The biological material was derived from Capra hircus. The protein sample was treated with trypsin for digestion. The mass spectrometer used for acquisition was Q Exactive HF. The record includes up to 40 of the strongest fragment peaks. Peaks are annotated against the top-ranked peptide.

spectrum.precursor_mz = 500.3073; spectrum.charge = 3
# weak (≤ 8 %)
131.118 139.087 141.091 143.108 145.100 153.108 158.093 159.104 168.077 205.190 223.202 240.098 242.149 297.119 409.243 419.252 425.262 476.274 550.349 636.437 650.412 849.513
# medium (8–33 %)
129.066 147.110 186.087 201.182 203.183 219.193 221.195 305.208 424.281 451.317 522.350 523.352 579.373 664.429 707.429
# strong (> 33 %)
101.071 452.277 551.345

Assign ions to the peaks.
y1 +K[iTRAQ8plex] = 451.317; y2 +A = 522.350; y3 +G = 579.373; y4 +A = 650.412; y5 +G = 707.429; b1 +[iTRAQ8plex]-F = 452.277; b2 +V = 551.345; b3 +I = 664.429; b5 +QG = 849.513; a1 = 424.281; a2 = 523.352; a3 = 636.437; int GA = 129.066; int QG-CO = 158.093; int QG = 186.087; int IQ = 242.149; imm(Q) = 101.071; intact tag = 305.208

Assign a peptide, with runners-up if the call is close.
[iTRAQ8plex]-FVIQGAGAK[iTRAQ8plex], 99%

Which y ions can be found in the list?
y1, y2, y3, y4 and y5.